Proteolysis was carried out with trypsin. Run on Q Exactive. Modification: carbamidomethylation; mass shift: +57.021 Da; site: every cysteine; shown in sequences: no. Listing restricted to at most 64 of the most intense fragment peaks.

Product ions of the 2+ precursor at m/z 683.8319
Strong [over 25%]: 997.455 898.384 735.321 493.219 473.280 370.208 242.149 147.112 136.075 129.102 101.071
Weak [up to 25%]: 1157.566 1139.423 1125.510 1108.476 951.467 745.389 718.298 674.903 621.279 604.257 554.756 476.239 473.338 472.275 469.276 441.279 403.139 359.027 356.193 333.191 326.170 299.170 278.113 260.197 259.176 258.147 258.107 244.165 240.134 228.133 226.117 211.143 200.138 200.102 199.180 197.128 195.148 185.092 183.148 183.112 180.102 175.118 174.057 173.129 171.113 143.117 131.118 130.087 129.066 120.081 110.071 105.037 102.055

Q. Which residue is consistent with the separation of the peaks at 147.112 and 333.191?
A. The residue matching the gap of 186.079 is tryptophan (W), residue mass 186.079.

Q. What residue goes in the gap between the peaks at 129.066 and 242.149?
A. The distance between the peaks is 113.083, which fits the residue mass of leucine or isoleucine (L/I), 113.084.

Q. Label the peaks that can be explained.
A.
mz,ion
101.07,a2
129.07,b2
129.10,y1-H2O
130.09,y1-NH3
136.08,Y immonium
143.12,int GL-CO
147.11,y1
171.11,int GL
200.14,int QV-CO
228.13,int QV
242.15,b3
278.11,int YN
299.17,int GLQ
333.19,y2
370.21,b4
403.14,int NQC
441.28,a5
469.28,b5
493.22,y3
604.26,y4-NH3
621.28,y4
718.30,y5-NH3
735.32,y5
898.38,y6
997.46,y7
1108.48,y8-NH3
1125.51,y8

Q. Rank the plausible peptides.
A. {"AGLQVYNQCWK": "99%"}

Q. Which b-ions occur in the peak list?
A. b2, b3, b4 and b5.

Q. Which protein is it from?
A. CD59 glycoprotein (C14H11orf91, A0A5F8AJX4, Macaca mulatta), residues 122 to 132; number of other genes with the same peptide: 1.

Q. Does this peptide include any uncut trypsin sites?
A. Missed sites: 0.